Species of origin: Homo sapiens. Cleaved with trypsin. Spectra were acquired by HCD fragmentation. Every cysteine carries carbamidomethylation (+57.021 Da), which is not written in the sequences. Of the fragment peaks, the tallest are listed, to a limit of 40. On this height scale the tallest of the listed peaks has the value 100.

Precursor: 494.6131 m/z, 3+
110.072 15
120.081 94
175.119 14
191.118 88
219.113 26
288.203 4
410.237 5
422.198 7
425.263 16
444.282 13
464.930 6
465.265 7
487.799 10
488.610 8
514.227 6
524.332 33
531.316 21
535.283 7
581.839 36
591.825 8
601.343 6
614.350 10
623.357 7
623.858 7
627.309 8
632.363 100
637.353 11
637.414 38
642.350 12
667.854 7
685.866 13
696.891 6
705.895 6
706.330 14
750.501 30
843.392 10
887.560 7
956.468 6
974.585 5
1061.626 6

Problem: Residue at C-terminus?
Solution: Arginine, i.e. R.

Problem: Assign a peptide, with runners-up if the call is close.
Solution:
- AFTTSSHLIVHIR	0.99

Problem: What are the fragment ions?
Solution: y1 = 175.119, y2 = 288.203, y3 = 425.263, y4 = 524.332, y5 = 637.414, y6 = 750.501, y7 = 887.560, y7²⁺ = 444.282, y8 = 974.585, y8²⁺ = 487.799, y9 = 1061.626, y9²⁺ = 531.316, y10²⁺ = 581.839, y11²⁺ = 632.363, y12²⁺ = 705.895, b2 = 219.113, y11-H2O²⁺ = 623.357, y12-H2O²⁺ = 696.891, a2 = 191.118, prec-H2O³⁺ = 488.610, imm. H = 110.072, imm. F = 120.081, y11-H2O²⁺ 13C = 623.858